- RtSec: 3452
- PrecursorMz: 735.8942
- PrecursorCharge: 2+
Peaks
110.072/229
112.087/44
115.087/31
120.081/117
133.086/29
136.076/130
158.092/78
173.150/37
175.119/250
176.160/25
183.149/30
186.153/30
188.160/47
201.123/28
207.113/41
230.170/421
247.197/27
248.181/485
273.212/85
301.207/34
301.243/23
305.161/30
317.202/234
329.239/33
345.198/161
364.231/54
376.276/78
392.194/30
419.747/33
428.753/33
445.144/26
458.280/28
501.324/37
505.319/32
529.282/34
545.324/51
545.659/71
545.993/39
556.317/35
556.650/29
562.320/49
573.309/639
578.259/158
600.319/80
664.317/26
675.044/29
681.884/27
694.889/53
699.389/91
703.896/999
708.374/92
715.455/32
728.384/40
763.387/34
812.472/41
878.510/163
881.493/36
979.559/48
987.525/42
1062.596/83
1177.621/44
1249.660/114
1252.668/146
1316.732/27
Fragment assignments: 175.119 (y(1) +R), 878.510 (y(8)), 979.559 (y(9) +T), 345.198 (b(1) +[TMT6plex]-D), 664.317 (b(4) +M[Oxidation]TA), 763.387 (b(5) +V), 158.092 (y(1)-17), 305.161 (y(2)-17), 392.194 (y(3)-17), 1062.596 (y(10)-64), 529.282 (b(3)-64), 600.319 (b(4)-64), 699.389 (b(5)-64), 812.472 (b(6)-64), 317.202 (a(1)), 703.896 (parent-64^2+), 112.087 (immonium R-17), 120.081 (immonium F), 230.170 (tag ion)
Rank 1: [TMT6plex]-DM[Oxidation]TAVISVSFR - 0.99
Elemental formula: C61[13C]4H108N15[15N]O20S
Monoisotopic mass: 1469.7751 Da
Precursor mass error: -0.9 ppm
Share of listed intensity explained: 46%
Cleavages seen: 6 of 10
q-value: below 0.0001
Source protein: SIMPL domain-containing protein (Synpcc7942_2326, Q31KR3)
Location: 238-248
Taxon: Synechococcus elongatus
Precursor neutral mass: 1469.774 Da

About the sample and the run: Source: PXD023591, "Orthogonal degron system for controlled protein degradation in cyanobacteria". Sample from Synechococcus elongatus PCC 7942 = FACHB-805. Recorded for this sample: strain: PCC 7942; method: TMT labelling, nanoLC-MS/MS Q Exactive HF-X, HCD DDA; mixed conditions: uninduced, 2 h induced, 4 h induced degron system (3 replicates each). Proteolytic enzyme: trypsin.